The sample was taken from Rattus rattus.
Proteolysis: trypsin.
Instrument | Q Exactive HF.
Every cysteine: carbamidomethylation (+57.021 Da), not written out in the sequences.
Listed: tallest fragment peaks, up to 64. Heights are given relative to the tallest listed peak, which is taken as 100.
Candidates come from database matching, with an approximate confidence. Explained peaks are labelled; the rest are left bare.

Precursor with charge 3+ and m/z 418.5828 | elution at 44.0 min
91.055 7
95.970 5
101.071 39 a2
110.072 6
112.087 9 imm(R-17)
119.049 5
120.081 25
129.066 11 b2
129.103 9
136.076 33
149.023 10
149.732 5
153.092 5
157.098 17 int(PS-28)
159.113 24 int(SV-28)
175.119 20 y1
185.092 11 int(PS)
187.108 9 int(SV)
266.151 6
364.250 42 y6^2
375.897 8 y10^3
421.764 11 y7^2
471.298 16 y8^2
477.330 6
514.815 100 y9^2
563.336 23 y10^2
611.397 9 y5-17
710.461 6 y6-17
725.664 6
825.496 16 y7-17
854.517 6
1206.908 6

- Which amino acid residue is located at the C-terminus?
  R, that is, arginine.

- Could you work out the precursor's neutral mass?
  1252.727 Da, found by subtracting 1.00728 from the m/z and multiplying the difference by 3.

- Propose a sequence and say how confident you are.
  GAPSVDVLRALR
Confidence: very high